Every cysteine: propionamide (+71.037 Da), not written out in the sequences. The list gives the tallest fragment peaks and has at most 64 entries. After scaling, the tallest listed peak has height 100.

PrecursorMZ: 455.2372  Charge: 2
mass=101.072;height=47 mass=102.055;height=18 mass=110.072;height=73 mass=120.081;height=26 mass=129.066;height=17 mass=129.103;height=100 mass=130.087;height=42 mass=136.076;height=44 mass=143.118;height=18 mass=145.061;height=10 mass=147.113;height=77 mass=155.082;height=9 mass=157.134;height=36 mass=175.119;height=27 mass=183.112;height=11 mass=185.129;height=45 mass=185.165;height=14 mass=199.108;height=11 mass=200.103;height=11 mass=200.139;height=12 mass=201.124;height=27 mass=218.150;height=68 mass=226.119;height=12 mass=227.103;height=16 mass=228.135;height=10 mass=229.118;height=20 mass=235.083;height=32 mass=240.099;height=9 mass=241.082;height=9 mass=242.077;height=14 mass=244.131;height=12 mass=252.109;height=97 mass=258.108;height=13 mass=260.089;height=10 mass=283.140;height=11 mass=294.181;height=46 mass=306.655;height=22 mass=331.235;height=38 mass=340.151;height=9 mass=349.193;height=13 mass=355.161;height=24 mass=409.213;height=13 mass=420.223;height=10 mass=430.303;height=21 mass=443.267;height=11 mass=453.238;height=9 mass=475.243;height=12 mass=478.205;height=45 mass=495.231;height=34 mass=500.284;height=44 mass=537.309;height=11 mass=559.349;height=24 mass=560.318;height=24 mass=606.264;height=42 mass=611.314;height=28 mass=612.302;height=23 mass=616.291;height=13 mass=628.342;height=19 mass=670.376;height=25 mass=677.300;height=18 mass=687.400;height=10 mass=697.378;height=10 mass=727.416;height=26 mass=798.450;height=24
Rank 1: GSDIKDFK, near certain, 99%
Modified residues: none
Chemical formula: C40H64N10O14
Explained intensity: 23%
Cleavages seen: 6 of 7
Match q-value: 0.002
Neutral mass: 908.460 Da
Order taken from the database: G1-S2
Peak assignments: 120.081 (imm F), 129.103 (y1-H2O), 130.087 (y1-NH3), 145.061 (b2), 147.113 (y1), 242.077 (b3-H2O), 260.089 (b3), 294.181 (y2), 355.161 (b4-H2O), 409.213 (y3), 537.309 (y4), 616.291 (b6)

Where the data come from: Protein digestion was performed with trypsin. Acquired on Q Exactive.